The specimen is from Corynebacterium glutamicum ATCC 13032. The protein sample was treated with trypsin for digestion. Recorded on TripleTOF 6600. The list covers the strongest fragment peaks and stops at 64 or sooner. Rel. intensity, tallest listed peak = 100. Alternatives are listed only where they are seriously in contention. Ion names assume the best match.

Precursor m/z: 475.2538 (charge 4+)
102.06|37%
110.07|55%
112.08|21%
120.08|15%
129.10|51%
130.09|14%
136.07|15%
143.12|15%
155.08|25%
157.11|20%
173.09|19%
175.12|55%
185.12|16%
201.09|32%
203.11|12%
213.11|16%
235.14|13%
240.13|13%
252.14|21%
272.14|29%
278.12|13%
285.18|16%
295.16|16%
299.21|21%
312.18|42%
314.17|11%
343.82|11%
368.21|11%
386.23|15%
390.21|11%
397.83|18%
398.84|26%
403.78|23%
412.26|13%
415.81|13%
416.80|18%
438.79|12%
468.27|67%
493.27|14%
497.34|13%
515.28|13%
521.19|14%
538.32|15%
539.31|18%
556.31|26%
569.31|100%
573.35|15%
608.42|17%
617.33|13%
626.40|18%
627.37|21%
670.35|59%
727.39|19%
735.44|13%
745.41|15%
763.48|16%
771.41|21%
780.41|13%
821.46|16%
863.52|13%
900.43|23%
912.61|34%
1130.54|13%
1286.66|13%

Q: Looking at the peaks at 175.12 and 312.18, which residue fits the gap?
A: A gap of 137.06 fits histidine (H), residue mass 137.06.

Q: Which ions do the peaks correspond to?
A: imm. E at 102.06, imm. H at 110.07, y1-H2O at 157.11, y1 at 175.12, AVK internal at 299.21, y2 at 312.18, b3 at 314.17, y4 at 468.27, y5 at 569.31, y6 at 670.35, y7 at 771.41, y10 at 1130.54, y12 at 1286.66

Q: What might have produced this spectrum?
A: IAEAVKGVTEETTTGVHR - 99%

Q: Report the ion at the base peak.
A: Identity of m/z 569.31: y5 - the last 5 residues (TGVHR), charge 1+.